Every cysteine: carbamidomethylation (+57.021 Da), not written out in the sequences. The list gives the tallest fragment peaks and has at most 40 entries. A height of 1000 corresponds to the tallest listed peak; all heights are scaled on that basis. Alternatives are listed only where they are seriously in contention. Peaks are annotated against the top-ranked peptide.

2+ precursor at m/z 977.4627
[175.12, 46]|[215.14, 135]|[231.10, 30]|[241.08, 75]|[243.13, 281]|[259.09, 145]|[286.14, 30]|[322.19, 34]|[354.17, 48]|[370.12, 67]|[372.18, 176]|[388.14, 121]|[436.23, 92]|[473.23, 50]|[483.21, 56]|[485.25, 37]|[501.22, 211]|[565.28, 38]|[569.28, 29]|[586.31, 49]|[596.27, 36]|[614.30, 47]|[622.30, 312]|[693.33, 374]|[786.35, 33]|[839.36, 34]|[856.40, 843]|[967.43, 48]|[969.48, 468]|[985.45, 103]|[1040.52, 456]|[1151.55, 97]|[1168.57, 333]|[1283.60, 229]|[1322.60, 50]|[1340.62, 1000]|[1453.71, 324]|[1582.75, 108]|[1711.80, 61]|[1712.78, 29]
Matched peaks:
y1: 175.12
a2: 215.14
int EE-CO: 231.10
int EE-H2O: 241.08
b2: 243.13
int EE: 259.09
int LGD: 286.14
y2: 322.19
b3-H2O: 354.17
int EEE-H2O: 370.12
b3: 372.18
int EEE: 388.14
y3: 436.23
a4: 473.23
b4-H2O: 483.21
y8++: 485.25
b4: 501.22
y4: 565.28
y5: 622.30
y6: 693.33
b7: 786.35
y7-NH3: 839.36
y7: 856.40
b9-H2O: 967.43
y8: 969.48
b9: 985.45
y9: 1040.52
y10-NH3: 1151.55
y10: 1168.57
y11: 1283.60
y12: 1340.62
y13: 1453.71
y14: 1582.75
y15: 1711.80
Best candidate: IEEELGDQAIYAGENFR (99%)
PTMs: none
Molecular formula: C85H128N22O31
Calculated mass: 1952.9116 Da
Precursor mass error: -0.4 ppm
Share of listed intensity explained: 96%
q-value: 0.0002
Taxon: Verticillium dahliae
Residues the ladder does not order: I1-E2

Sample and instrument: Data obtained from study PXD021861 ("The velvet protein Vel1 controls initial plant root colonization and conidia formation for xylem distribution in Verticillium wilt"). Source species: Verticillium dahliae JR2. Recorded for this sample: strain: JR2; material: mycelium; medium: potato dextrose medium; time: 72 h growth; extract: GFP-Trap affinity pull-down. Proteolysis: trypsin. Instrument used: Q Exactive HF. Note that fragments of known charge are reported as if singly charged.